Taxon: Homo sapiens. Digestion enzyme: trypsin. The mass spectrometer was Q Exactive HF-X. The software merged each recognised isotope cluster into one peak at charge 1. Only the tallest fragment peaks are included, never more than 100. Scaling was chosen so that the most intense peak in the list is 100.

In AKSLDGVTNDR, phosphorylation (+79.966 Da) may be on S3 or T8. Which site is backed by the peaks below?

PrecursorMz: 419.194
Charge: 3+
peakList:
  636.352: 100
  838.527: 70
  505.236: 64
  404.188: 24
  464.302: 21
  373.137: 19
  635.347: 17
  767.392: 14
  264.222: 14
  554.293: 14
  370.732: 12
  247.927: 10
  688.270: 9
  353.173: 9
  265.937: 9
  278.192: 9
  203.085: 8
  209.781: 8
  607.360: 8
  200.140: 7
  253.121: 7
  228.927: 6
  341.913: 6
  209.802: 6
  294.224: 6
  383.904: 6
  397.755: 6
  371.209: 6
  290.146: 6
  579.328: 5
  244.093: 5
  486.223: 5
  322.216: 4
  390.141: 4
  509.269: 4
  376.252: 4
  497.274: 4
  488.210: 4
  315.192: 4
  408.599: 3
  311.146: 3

Position of the modification: S3. Written out: AKS(+79.97)LDGVTNDR. What is seen for y4^2 at 253.121 and y4 at 505.236 fits S3 and does not fit T8.

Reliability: 0.99
Labelled peaks:
ion	m/z
b2	200.140
y4^2	253.121
y2	290.146
y3	404.188
y4-NH3	488.210
b5-H3PO4	497.274
y4	505.236
b6-H3PO4	554.293